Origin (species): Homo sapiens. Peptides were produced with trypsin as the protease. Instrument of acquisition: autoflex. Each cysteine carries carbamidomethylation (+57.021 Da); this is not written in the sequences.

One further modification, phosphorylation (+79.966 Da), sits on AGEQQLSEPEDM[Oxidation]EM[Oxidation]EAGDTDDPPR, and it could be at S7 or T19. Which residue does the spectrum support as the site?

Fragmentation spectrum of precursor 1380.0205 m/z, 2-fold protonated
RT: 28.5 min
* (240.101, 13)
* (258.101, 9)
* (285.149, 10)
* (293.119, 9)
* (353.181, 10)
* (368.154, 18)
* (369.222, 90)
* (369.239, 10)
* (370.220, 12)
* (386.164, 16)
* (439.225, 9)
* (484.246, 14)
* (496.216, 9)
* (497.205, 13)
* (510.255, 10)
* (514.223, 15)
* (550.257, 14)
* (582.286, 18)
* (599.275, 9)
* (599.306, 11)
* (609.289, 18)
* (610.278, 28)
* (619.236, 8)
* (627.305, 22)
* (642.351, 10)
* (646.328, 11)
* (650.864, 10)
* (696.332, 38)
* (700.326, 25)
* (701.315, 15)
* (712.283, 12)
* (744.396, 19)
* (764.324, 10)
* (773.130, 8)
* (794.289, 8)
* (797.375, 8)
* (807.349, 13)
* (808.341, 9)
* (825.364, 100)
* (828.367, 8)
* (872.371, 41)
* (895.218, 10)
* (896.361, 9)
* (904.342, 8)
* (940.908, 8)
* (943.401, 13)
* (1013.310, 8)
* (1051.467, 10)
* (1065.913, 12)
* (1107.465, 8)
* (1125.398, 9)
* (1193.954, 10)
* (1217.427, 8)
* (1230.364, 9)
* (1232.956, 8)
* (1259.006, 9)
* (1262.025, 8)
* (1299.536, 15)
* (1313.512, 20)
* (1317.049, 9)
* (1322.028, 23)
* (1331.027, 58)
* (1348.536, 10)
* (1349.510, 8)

The modification is on S7: AGEQQLS[Phospho]EPEDM[Oxidation]EM[Oxidation]EAGDTDDPPR. Judged by y6 at 700.326, y8 at 872.371 and y9 at 943.401, the fit is to S7 and not to T19.

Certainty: firm, 99%
Labelled peaks:
b8-H3PO4: 825.364
y3: 369.222
precursor-H3PO4^2: 1331.027
y8: 872.371
b7-H3PO4: 696.332
b6-NH3: 610.278
y6: 700.326
b6: 627.305
b12-H3PO4: 1313.512
b6-H2O: 609.289
b4-H2O: 368.154
b4: 386.164
b5: 514.223
y4: 484.246
y9: 943.401
b10-H3PO4: 1051.467
y12: 1348.536
y5: 599.275
b5-H2O: 496.216